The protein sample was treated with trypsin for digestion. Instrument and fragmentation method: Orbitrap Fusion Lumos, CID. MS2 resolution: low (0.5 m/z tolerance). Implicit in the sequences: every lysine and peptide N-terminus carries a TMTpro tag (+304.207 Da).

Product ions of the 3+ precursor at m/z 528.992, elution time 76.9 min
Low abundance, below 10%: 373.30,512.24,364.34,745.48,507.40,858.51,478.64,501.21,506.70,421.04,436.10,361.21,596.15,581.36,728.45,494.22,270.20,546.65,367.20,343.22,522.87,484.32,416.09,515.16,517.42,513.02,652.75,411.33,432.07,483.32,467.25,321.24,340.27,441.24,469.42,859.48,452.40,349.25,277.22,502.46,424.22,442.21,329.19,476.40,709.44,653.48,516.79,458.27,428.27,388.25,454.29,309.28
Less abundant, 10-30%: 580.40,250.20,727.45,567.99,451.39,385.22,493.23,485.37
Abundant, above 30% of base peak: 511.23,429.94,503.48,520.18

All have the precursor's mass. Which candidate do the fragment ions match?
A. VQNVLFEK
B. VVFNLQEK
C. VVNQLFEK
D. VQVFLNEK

The peptide is VVNQLFEK (C).

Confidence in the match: high
Identified fragments: 364.34 = y_3(2+) or b_4-H2O(2+), 373.30 = b_4(2+), 429.94 = b_5(2+), 451.39 = y_1, 452.40 = y_1+i, 503.48 = b_6(2+), 567.99 = b_7(2+), 580.40 = y_2, 581.36 = y_2+i, 709.44 = y_3-H2O, 727.45 = y_3, 745.48 = b_4, 858.51 = b_5, 859.48 = b_5+i